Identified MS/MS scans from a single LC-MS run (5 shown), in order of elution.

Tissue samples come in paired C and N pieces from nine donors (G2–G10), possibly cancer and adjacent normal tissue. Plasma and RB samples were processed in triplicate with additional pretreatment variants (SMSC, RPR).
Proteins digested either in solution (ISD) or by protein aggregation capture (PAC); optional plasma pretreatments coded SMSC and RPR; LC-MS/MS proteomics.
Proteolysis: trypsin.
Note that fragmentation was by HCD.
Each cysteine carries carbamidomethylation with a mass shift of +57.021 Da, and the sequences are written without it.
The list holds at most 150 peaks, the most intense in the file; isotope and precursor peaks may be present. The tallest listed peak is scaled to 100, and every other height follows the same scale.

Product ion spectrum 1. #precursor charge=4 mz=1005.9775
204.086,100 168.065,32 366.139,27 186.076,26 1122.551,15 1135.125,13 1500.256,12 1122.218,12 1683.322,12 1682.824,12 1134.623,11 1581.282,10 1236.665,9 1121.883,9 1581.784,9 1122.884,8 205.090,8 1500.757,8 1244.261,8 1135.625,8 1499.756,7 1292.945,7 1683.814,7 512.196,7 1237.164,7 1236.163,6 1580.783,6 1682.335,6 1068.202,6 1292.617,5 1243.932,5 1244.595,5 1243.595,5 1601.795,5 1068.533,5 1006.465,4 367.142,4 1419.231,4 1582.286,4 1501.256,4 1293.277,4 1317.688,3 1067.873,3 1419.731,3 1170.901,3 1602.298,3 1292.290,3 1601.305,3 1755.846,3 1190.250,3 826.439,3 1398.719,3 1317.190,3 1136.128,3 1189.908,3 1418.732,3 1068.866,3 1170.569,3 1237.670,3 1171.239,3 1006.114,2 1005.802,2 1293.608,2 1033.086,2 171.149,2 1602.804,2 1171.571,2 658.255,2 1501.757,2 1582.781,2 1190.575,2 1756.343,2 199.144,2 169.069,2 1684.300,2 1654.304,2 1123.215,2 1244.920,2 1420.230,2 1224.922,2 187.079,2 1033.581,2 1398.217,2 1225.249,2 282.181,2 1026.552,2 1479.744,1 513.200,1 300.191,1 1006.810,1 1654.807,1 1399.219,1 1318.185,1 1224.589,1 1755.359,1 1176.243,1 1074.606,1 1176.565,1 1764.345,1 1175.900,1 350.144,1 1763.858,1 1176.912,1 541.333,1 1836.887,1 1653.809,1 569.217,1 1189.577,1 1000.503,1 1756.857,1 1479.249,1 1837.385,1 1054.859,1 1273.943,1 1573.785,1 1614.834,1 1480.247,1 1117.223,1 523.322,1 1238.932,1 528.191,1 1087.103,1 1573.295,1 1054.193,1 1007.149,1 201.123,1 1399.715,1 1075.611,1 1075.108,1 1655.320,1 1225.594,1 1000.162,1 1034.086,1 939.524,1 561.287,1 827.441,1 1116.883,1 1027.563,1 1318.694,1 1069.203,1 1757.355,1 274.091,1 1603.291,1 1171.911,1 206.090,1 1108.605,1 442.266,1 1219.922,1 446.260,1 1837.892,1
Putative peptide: VVTVAALGTNISIHKDEIGK, glycosylated (about 1956 Da of glycan, composition uncertain) 90%
Annotation: 826.439: y7+, 1026.552: y9+, 199.144: b2+, 300.191: b3+, 541.333: b6+, 282.181: b3-H2O+, 523.322: b6-H2O+, 171.149: a2+, 168.065: HexNAc-2H2O, 186.076: HexNAc-H2O, 204.086: HexNAc, 366.139: HexHexNAc, 512.196: HexHexNAcFuc, 528.191: Hex2HexNAc, 1033.086: Y0++, 1134.623: Y1++, 1236.163: Y2++, 1317.190: Y3++, 1398.217: Y4++, 1479.249: Y5++, 201.123: int(VT), 169.069: HexNAc-2H2O isotope, 187.079: HexNAc-H2O isotope, 205.090: HexNAc isotope, 206.090: HexNAc 2nd isotope, 367.142: HexHexNAc isotope, 513.200: HexHexNAcFuc isotope, 827.441: y7+ isotope, 1027.563: y9+ isotope, 1033.581: Y0++ isotope, 1034.086: Y0++ 2nd isotope, 1135.125: Y1++ isotope, 1135.625: Y1++ 2nd isotope, 1136.128: Y1++ 3rd isotope, 1236.665: Y2++ isotope, 1237.164: Y2++ 2nd isotope, 1237.670: Y2++ 3rd isotope, 1317.688: Y3++ isotope, 1318.185: Y3++ 2nd isotope, 1318.694: Y3++ 3rd isotope, 1398.719: Y4++ isotope, 1399.219: Y4++ 2nd isotope, 1399.715: Y4++ 3rd isotope, 1479.744: Y5++ isotope, 1480.247: Y5++ 2nd isotope

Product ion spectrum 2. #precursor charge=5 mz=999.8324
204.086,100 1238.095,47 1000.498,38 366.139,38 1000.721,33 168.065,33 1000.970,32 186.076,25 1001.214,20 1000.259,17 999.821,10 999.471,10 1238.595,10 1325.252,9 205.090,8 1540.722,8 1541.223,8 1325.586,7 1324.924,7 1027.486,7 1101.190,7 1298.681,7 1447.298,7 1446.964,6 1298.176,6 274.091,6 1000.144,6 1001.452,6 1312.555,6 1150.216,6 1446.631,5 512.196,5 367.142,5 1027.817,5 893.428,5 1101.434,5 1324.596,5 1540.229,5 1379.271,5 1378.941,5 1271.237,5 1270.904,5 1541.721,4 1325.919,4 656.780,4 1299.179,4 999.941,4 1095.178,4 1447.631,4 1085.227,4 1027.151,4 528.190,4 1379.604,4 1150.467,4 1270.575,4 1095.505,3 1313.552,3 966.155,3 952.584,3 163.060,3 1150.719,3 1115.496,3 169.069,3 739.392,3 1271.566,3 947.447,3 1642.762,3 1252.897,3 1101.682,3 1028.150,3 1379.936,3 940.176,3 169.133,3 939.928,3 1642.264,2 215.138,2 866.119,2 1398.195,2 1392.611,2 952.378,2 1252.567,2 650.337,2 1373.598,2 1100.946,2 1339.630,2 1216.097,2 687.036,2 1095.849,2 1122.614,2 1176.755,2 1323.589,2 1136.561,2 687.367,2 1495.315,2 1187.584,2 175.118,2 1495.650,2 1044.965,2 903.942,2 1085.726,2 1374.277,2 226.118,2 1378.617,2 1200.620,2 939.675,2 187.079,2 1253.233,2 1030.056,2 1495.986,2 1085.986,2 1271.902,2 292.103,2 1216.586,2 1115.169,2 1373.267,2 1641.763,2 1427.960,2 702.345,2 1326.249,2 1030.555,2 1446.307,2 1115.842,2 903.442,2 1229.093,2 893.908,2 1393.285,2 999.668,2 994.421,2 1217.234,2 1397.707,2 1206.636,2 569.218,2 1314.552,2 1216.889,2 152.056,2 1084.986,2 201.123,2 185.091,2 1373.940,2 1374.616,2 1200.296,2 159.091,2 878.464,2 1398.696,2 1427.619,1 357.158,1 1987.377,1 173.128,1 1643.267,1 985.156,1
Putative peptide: AEIHGGSLINLTWTAPGDDYDHGTAHK carrying about 2118 Da of N-glycan of unsettled composition, taking the precursor as the M+1 isotope peak 90%
Annotation: 650.337: y6+, 1312.555: y12+, 656.780: y12++, 226.118: b4++, 878.464: b9+, 1206.636: b12+, 1252.567: b24-H2O++, 168.065: HexNAc-2H2O, 186.076: HexNAc-H2O, 204.086: HexNAc, 366.139: HexHexNAc, 512.196: HexHexNAcFuc, 528.190: Hex2HexNAc, 1027.151: Y1+++, 1540.229: Y1++, 1641.763: Y2++, 173.128: int(SL-CO), 201.123: int(SL), 215.138: int(LT), 159.091: Imm-W, 169.069: HexNAc-2H2O isotope, 187.079: HexNAc-H2O isotope, 205.090: HexNAc isotope, 367.142: HexHexNAc isotope, 1027.486: Y1+++ isotope, 1027.817: Y1+++ 2nd isotope, 1028.150: Y1+++ 3rd isotope, 1313.552: y12+ isotope, 1314.552: y12+ 2nd isotope, 1540.722: Y1++ isotope, 1541.223: Y1++ 2nd isotope, 1541.721: Y1++ 3rd isotope, 1642.264: Y2++ isotope, 1642.762: Y2++ 2nd isotope, 1643.267: Y2++ 3rd isotope

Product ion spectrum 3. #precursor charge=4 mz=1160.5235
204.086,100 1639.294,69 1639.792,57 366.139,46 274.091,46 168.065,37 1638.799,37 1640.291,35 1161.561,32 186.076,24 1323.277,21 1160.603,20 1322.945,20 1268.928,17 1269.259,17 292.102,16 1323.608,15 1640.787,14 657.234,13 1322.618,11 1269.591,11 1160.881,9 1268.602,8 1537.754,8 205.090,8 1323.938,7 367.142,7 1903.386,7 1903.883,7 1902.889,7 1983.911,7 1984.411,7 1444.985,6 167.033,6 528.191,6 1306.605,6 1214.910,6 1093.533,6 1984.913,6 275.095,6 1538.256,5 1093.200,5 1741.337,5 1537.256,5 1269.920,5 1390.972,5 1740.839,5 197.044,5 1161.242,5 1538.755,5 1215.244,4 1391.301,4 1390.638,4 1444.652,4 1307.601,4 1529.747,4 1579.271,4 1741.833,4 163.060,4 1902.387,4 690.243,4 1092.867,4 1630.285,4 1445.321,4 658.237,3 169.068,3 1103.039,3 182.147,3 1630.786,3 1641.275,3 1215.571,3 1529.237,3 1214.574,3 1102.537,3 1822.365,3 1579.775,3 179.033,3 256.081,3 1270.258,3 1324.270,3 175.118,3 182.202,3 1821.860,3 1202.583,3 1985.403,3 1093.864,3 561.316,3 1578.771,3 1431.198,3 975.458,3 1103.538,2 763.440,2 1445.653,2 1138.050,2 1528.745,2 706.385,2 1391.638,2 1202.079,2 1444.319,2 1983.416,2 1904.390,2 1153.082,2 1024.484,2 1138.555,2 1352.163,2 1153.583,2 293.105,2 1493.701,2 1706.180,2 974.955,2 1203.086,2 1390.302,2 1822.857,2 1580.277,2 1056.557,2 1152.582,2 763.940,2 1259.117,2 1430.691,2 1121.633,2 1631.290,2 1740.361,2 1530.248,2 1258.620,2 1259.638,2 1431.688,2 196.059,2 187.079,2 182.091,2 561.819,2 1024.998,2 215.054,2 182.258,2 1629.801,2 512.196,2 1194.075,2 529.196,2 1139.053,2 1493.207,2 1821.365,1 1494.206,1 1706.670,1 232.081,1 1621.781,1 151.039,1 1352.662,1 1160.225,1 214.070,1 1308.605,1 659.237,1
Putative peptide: VNGTWLQAGVVSWGEGCAQPNRPGIYTR plus an N-glycan near 1566 Da; its composition is open 90%
Annotation: 175.118: y1+, 706.385: y6+, 974.955: y17++, 1024.484: y18++, 1102.537: y20++, 1138.050: y21++, 1202.079: y22++, 1258.620: y23++, 1430.691: y26++, 1056.557: y9-NH3+, 168.065: HexNAc-2H2O, 186.076: HexNAc-H2O, 204.086: HexNAc, 366.139: HexHexNAc, 512.196: HexHexNAcFuc, 528.191: Hex2HexNAc, 1092.867: Y1+++, 1214.574: Y3+++, 1322.618: Y5+++, 1537.256: Y0++, 1638.799: Y1++, 1821.365: Y3++, 1902.387: Y4++, 1983.416: Y5++, 169.068: HexNAc-2H2O isotope, 187.079: HexNAc-H2O isotope, 205.090: HexNAc isotope, 367.142: HexHexNAc isotope, 529.196: Hex2HexNAc isotope, 975.458: y17++ isotope, 1093.200: Y1+++ isotope, 1093.533: Y1+++ 2nd isotope, 1093.864: Y1+++ 3rd isotope, 1103.039: y20++ isotope, 1103.538: y20++ 2nd isotope, 1138.555: y21++ isotope, 1139.053: y21++ 2nd isotope, 1202.583: y22++ isotope, 1203.086: y22++ 2nd isotope, 1214.910: Y3+++ isotope, 1215.244: Y3+++ 2nd isotope, 1215.571: Y3+++ 3rd isotope, 1259.117: y23++ isotope, 1322.945: Y5+++ isotope, 1323.277: Y5+++ 2nd isotope, 1323.608: Y5+++ 3rd isotope, 1431.198: y26++ isotope, 1431.688: y26++ 2nd isotope, 1537.754: Y0++ isotope, 1538.256: Y0++ 2nd isotope, 1538.755: Y0++ 3rd isotope, 1639.294: Y1++ isotope, 1639.792: Y1++ 2nd isotope, 1640.291: Y1++ 3rd isotope, 1821.860: Y3++ isotope, 1822.365: Y3++ 2nd isotope, 1822.857: Y3++ 3rd isotope, 1902.889: Y4++ isotope, 1903.386: Y4++ 2nd isotope, 1903.883: Y4++ 3rd isotope, 1983.911: Y5++ isotope, 1984.411: Y5++ 2nd isotope, 1984.913: Y5++ 3rd isotope

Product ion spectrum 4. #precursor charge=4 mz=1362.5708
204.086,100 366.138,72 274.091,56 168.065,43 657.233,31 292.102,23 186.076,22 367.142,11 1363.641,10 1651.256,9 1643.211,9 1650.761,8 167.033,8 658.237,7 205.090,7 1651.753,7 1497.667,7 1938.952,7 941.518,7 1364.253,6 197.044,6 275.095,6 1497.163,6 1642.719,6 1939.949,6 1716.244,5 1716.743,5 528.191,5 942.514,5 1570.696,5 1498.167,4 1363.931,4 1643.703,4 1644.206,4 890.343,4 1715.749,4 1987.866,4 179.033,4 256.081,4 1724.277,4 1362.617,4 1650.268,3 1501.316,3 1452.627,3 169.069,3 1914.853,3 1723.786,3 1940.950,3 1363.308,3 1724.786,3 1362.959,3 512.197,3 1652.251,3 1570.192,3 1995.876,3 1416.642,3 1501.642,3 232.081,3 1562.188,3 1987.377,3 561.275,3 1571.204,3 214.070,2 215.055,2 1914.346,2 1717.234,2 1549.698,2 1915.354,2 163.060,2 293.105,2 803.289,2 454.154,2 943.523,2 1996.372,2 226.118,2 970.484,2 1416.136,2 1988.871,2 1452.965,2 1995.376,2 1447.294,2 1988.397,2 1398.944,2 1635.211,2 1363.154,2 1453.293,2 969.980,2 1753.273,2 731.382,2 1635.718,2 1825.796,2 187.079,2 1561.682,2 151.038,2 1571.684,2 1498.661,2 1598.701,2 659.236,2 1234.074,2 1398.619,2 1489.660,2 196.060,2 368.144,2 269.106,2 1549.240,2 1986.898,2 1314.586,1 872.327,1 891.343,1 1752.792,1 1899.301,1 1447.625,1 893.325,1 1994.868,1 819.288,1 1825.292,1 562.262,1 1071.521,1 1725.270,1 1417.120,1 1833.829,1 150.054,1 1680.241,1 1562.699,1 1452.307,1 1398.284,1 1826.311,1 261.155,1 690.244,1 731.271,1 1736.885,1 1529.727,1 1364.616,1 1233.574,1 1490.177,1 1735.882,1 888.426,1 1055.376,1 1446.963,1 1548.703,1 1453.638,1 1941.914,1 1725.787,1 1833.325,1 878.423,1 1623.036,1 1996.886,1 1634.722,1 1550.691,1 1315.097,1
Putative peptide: MHYDQSQPPYYN[+2350.8304]VTAM[+15.9949]NVPIAVWNGGK 90%
Annotation: 261.155: y3+, 561.275: y5+, 731.382: y7+, 941.518: y9+, 269.106: b2+, 890.343: b7+, 872.327: b7-H2O+, 168.065: HexNAc-2H2O, 186.076: HexNAc-H2O, 204.086: HexNAc, 274.091: NeuAc-H2O, 292.102: NeuAc, 366.138: HexHexNAc, 512.197: HexHexNAcFuc, 528.191: Hex2HexNAc, 657.233: HexHexNAcNeuAc, 1548.703: Y0++, 1650.268: Y1++, 1994.868: Y5++, 226.118: int(QP), 169.069: HexNAc-2H2O isotope, 187.079: HexNAc-H2O isotope, 205.090: HexNAc isotope, 275.095: NeuAc-H2O isotope, 293.105: NeuAc isotope, 367.142: HexHexNAc isotope, 368.144: HexHexNAc 2nd isotope, 658.237: HexHexNAcNeuAc isotope, 659.236: HexHexNAcNeuAc 2nd isotope, 891.343: b7+ isotope, 942.514: y9+ isotope, 943.523: y9+ 2nd isotope, 1650.761: Y1++ isotope, 1651.256: Y1++ 2nd isotope, 1651.753: Y1++ 3rd isotope, 1995.376: Y5++ isotope, 1995.876: Y5++ 2nd isotope, 1996.372: Y5++ 3rd isotope

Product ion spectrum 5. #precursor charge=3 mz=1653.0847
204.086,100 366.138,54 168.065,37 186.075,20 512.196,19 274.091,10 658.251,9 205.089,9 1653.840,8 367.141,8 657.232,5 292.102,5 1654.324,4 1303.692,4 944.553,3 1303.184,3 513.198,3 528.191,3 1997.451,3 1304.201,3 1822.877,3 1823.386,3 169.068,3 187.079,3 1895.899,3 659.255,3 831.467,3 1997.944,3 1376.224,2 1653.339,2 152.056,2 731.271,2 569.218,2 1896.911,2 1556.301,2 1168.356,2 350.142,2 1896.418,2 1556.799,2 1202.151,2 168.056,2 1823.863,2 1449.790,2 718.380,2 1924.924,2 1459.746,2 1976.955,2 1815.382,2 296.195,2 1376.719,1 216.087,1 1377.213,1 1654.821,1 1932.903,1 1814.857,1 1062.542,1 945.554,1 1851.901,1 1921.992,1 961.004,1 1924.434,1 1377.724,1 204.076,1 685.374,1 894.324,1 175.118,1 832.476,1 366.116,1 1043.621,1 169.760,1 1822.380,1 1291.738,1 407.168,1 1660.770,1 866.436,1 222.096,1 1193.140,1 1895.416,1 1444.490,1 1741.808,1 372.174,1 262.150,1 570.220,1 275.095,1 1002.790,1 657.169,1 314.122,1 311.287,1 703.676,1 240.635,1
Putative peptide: LSLLEEPGN[+2553.9097]GTFTVILNQLTSR picked at isotope +1 90%
Annotation: 175.118: y1+, 718.380: y6+, 831.467: y7+, 944.553: y8+, 1043.621: y9+, 1291.738: y11+, 1449.790: y13+, 685.374: b6+, 296.195: b3-H2O+, 168.065: HexNAc-2H2O, 186.075: HexNAc-H2O, 204.086: HexNAc, 274.091: NeuAc-H2O, 292.102: NeuAc, 366.138: HexHexNAc, 512.196: HexHexNAcFuc, 528.191: Hex2HexNAc, 657.232: HexHexNAcNeuAc, 1303.184: Y1++, 1376.224: Y1+Fuc++, 372.174: int(LEE), 169.068: HexNAc-2H2O isotope, 187.079: HexNAc-H2O isotope, 205.089: HexNAc isotope, 275.095: NeuAc-H2O isotope, 367.141: HexHexNAc isotope, 513.198: HexHexNAcFuc isotope, 832.476: y7+ isotope, 945.554: y8+ isotope, 1303.692: Y1++ isotope, 1304.201: Y1++ 2nd isotope, 1376.719: Y1+Fuc++ isotope, 1377.213: Y1+Fuc++ 2nd isotope, 1377.724: Y1+Fuc++ 3rd isotope